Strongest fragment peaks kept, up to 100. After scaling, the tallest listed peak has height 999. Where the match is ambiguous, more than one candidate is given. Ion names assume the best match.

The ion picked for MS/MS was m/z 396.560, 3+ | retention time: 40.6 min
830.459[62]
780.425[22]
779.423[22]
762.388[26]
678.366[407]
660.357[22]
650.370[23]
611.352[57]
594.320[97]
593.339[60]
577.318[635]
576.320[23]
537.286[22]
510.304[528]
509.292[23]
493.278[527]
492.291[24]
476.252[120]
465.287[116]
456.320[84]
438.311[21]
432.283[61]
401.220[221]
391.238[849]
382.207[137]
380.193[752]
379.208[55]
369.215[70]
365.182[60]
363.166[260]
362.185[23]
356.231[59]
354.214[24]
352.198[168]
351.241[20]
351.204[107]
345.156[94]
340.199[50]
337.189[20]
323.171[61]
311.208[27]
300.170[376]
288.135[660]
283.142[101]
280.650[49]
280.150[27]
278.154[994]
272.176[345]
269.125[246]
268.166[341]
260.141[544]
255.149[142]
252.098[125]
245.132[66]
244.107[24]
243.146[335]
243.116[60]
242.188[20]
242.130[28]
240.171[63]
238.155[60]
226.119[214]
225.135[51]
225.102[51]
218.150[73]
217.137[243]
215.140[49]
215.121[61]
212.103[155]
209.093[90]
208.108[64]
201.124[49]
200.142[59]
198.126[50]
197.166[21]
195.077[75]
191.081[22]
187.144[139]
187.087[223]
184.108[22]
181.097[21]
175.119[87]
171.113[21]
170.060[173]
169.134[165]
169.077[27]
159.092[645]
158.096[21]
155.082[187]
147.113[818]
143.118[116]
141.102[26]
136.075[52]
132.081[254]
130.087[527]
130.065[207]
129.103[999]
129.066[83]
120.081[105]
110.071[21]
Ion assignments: 147.113: y1 +K, 278.154: y2 +M, 391.238: y3 +I, 577.318: y4 +W, 678.366: y5 +T, 243.146: b2 +KN, 340.199: b3 +P, 510.304: b5 +GI, 611.352: b6 +T, 129.103: y1-H2O, 130.087: y1-NH3, 260.141: y2-H2O, 280.650: y4-NH3^2, 660.357: y5-H2O, 830.459: y7-H2O, 225.135: b2-H2O, 226.119: b2-NH3, 323.171: b3-NH3, 379.208: b4-H2O, 380.193: b4-NH3, 492.291: b5-H2O, 493.278: b5-NH3, 593.339: b6-H2O, 594.320: b6-NH3, 779.423: b7-H2O, 143.118: int GI-CO, 155.082: int PG, 171.113: int GI, 184.108: int NP-CO, 187.144: int IT-CO, 212.103: int NP, 215.140: int IT, 217.137: int IM-CO, 245.132: int IM, 268.166: int PGI, 269.125: int NPG, 272.176: int WI-CO, 288.135: int TW, 300.170: int WI, 369.215: int PGIT, 382.207: int NPGI, 401.220: int ITW, 159.092: W immonium, 780.425: b7-H2O M+1
Suggested sequence: KNPGITWIMK (confidence 0.99)
Formula: C55H90N14O13S | Theoretical neutral mass: 1186.6533 Da | Share of listed intensity explained: 76% | Bonds covered: 7 of 9 | Taxon: Homo sapiens | Precursor neutral mass: 1186.658 Da | Stretches of unproven order: K1-N2, G4-I5

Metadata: Sample from Homo sapiens. Cleavage enzyme: trypsin. Ion dissociation was performed by HCD.